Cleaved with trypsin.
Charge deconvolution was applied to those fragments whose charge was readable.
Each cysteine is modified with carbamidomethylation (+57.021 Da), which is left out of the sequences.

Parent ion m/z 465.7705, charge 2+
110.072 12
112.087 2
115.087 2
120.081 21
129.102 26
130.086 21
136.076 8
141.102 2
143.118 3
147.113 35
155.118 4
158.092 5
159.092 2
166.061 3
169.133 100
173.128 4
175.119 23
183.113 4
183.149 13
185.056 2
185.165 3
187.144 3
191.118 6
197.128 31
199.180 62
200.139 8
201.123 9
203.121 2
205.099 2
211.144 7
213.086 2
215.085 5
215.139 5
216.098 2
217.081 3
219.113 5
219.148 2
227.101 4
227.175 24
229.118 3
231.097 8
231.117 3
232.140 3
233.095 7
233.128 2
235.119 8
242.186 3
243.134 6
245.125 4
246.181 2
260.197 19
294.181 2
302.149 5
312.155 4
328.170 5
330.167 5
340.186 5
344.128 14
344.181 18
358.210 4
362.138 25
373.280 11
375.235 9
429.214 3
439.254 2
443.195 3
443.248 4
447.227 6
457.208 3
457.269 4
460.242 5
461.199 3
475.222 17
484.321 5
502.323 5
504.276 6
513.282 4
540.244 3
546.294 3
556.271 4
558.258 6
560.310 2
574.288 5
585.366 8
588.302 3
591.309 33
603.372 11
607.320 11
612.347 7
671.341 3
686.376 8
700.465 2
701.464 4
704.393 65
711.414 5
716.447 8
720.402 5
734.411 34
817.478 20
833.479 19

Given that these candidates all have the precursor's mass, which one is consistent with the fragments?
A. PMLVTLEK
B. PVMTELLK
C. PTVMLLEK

Option B. Match counts for b and y ions: 2 for A, 12 for B and 4 for C.

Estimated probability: 99%
Annotated peaks:
m/z 129.102: y1-18
m/z 130.086: y1-17
m/z 147.113: y1
m/z 169.133: a2
m/z 197.128: b2
m/z 242.186: y2-18
m/z 260.197: y2
m/z 328.170: b3
m/z 344.128: MTE-18 internal
m/z 344.181: TEL internal
m/z 362.138: MTE internal
m/z 373.280: y3
m/z 429.214: b4
m/z 457.269: TELL internal
m/z 475.222: MTEL internal
m/z 502.323: y4
m/z 540.244: b5-18
m/z 558.258: b5
m/z 585.366: y5-18
m/z 603.372: y5
m/z 671.341: b6
m/z 734.411: y6
m/z 833.479: y7